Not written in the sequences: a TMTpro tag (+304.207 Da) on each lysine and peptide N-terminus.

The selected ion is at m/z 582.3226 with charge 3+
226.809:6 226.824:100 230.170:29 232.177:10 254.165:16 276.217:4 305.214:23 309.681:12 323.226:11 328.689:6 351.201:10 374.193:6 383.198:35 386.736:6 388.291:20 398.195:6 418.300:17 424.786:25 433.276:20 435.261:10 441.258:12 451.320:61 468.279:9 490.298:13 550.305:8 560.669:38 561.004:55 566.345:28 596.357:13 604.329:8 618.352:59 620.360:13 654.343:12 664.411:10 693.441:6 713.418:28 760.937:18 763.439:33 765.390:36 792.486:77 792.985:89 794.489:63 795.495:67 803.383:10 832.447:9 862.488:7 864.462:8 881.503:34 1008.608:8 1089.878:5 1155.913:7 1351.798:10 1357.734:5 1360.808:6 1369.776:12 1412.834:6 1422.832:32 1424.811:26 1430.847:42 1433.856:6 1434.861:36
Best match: QGQM[Oxidation]VPAFDK, high, 99%
PTMs: oxidation on M4 | Calculated monoisotopic mass: 1743.9475 Da | Precursor mass error: -0.9 ppm | Intensity explained: 23% | Bonds covered: 8 of 9 | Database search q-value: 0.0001 | Neutral mass: 1743.946 Da
Matched peaks:
226.809 6 ?
226.824 100 ?
230.170 29 ?
232.177 10 ?
254.165 16 ?
276.217 4 ?
305.214 23 tag ion
309.681 12 ?
323.226 11 ?
328.689 6 ?
351.201 10 ?
374.193 6 ?
383.198 35 ?
386.736 6 ?
388.291 20 ?
398.195 6 ?
418.300 17 ?
424.786 25 ?
433.276 20 b1
435.261 10 ?
441.258 12 y5^2
451.320 61 y1
468.279 9 ?
490.298 13 b2
550.305 8 ?
560.669 38 ?
561.004 55 ?
566.345 28 y2
596.357 13 ?
604.329 8 ?
618.352 59 b3
620.360 13 ?
654.343 12 ?
664.411 10 ?
693.441 6 ?
713.418 28 y3
760.937 18 ?
763.439 33 ?
765.390 36 b4
792.486 77 ?
792.985 89 ?
794.489 63 ?
795.495 67 ?
803.383 10 ?
832.447 9 ?
862.488 7 ?
864.462 8 b5
881.503 34 y5
1008.608 8 ?
1089.878 5 ?
1155.913 7 ?
1351.798 10 ?
1357.734 5 ?
1360.808 6 ?
1369.776 12 ?
1412.834 6 ?
1422.832 32 ?
1424.811 26 ?
1430.847 42 ?
1433.856 6 ?
1434.861 36 ?

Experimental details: Proteins were cut into peptides with trypsin. Instrument: Orbitrap Fusion Lumos.